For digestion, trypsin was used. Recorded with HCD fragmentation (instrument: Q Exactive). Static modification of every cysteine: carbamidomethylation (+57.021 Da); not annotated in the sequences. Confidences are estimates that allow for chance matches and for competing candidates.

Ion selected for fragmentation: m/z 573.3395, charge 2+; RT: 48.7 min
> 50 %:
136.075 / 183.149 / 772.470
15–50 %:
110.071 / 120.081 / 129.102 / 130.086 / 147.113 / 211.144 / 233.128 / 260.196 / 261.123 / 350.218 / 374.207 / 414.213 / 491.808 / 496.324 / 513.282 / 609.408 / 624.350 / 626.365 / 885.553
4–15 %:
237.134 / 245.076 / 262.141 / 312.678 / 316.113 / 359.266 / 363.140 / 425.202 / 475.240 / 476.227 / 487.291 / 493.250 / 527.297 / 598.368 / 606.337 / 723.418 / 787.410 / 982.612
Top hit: YPIYLHVLK
Confidence in the match: confident, 99%
PTMs: none; Calculated monoisotopic mass: 1144.6645 Da; Bond coverage: 8 of 8; Precursor neutral mass: 1144.664 Da
Fragment annotation: 110.071 (imm(H)), 129.102 (y1-H2O), 130.086 (y1-NH3), 136.075 (imm(Y)), 147.113 (y1), 183.149 (int. PI-CO), 211.144 (int. PI), 233.128 (a2), 237.134 (int. HV), 260.196 (y2), 261.123 (b2), 350.218 (int. LHV), 359.266 (y3), 374.207 (b3), 414.213 (int. YLH), 487.291 (int. PIYL), 491.808 (y8++), 496.324 (y4), 513.282 (int. YLHV), 527.297 (int. IYLH), 609.408 (y5), 624.350 (int. PIYLH), 723.418 (int. PIYLHV), 772.470 (y6), 787.410 (b6), 885.553 (y7), 982.612 (y8)